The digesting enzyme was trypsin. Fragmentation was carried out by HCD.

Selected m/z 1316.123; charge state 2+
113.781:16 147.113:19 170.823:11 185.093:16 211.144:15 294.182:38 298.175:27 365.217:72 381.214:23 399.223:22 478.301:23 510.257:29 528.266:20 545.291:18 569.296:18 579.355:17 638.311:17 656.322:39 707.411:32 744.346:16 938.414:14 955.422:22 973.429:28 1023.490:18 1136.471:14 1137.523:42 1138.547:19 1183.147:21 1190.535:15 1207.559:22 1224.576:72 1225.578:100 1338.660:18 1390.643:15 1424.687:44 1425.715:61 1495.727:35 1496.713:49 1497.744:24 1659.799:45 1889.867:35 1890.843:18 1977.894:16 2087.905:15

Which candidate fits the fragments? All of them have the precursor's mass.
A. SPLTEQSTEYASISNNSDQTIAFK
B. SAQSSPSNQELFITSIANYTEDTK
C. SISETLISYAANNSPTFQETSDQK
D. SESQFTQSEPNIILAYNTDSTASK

SPLTEQSTEYASISNNSDQTIAFK, option A. The number of matched b and y ions is 17 for A, 1 for B, 1 for C and 1 for D.

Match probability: 99%
Ions assigned:
- y11 isotope, 1225.578
- y3, 365.217
- y11, 1224.576
- y13, 1424.687
- b6, 656.322
- y2, 294.182
- y14, 1495.727
- y6, 707.411
- b5-H2O, 510.257
- b9, 973.429
- b3, 298.175
- b4-H2O, 381.214
- y4, 478.301
- b4, 399.223
- b9-H2O, 955.422
- b11, 1207.559
- b5, 528.266
- y1, 147.113
- y9, 1023.490
- y5, 579.355
- b6-H2O, 638.311
- b2, 185.093
- b11-NH3, 1190.535
- b13-NH3, 1390.643
- int(PL), 211.144